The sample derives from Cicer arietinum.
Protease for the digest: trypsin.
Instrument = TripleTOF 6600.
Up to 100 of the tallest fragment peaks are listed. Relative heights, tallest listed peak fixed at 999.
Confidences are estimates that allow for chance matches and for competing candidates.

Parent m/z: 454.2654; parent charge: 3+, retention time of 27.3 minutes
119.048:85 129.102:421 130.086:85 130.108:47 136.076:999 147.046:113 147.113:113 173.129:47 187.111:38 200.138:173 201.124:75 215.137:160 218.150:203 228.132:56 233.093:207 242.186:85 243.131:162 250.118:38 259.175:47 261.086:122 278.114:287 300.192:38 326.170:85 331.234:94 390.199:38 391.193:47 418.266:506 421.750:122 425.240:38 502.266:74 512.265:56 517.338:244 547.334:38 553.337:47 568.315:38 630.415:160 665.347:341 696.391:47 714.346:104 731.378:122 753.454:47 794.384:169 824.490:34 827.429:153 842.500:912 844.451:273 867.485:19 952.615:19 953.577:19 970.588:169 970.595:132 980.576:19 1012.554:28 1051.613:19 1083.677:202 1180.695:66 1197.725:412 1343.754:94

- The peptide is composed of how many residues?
  12 amino acid residues.

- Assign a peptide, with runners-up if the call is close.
  YNIKPDLVSLAK
Confidence: 99%

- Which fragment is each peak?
  immonium Y at 136.076; y(8) at 842.500; y(4) at 418.266; y(1)-H2O at 129.102; y(11) at 1197.725; b(2) at 278.114; b(7) at 844.451; y(5) at 517.338; y(2) at 218.150; y(10) at 1083.677; y(2)-H2O at 200.138; y(6) at 630.415; b(7)-NH3 at 827.429; y(9) at 970.595; y(8)^2+ at 421.750; b(6) at 731.378; b(2)-NH3 at 261.086; y(1) at 147.113; b(6)-NH3 at 714.346; y(3) at 331.234; y(1)-NH3 at 130.086; internal-IK at 242.186; internal-PDL at 326.170; y(2)-NH3 at 201.124; b(4)-NH3 at 502.266; y(11)-NH3 at 1180.695; y(5)^2+ at 259.175; b(3) at 391.193; a(2) at 250.118; internal-LVS at 300.192; internal-PDLV at 425.240; y(8)-H2O at 824.490; b(9)-H2O at 1012.554; y(9)-NH3 at 953.577